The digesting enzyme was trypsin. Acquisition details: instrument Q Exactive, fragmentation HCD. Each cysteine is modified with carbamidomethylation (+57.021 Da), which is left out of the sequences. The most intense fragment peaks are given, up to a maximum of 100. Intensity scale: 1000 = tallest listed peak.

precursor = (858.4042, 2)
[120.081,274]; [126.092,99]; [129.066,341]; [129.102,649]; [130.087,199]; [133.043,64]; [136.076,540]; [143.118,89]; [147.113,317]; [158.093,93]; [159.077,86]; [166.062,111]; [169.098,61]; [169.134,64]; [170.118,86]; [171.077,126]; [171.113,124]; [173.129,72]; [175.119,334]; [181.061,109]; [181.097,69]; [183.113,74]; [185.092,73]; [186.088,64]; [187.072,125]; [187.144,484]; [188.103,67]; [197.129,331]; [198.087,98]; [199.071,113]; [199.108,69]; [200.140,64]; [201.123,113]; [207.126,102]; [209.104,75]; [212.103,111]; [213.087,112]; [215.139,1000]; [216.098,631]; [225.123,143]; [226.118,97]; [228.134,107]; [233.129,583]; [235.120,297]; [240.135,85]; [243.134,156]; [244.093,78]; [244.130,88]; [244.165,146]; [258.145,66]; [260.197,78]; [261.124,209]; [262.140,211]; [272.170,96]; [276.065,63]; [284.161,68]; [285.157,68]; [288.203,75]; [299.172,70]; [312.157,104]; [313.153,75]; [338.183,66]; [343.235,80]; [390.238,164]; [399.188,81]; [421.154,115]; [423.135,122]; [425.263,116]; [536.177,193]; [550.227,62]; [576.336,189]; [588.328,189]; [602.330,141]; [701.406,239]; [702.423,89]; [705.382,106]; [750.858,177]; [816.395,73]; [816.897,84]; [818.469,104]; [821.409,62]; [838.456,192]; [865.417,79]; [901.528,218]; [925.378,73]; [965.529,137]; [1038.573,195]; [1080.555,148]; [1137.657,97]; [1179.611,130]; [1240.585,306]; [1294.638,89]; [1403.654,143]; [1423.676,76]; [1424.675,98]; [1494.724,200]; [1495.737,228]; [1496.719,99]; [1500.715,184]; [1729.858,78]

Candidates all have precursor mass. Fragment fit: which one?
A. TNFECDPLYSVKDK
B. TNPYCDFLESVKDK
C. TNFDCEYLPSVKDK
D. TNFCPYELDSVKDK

Answer: B, TNPYCDFLESVKDK.

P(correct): 0.99
Ions assigned:
120.081: immonium F
129.102: y1-H2O+
130.087: y1-NH3+
133.043: immonium C(cam)
136.076: immonium Y
147.113: y1+
188.103: a2+
198.087: b2-H2O+
199.071: b2-NH3+
216.098: b2+
244.130: y2-H2O+
262.140: y2+
285.157: a3+
313.153: b3+
390.238: y3+
421.154: PYC internal
423.135: CDF internal
576.336: y5+
705.382: y6+
750.858: y12++
818.469: y7+
965.529: y8+
1080.555: y9+
1240.585: y10+
1403.654: y11+
1500.715: y12+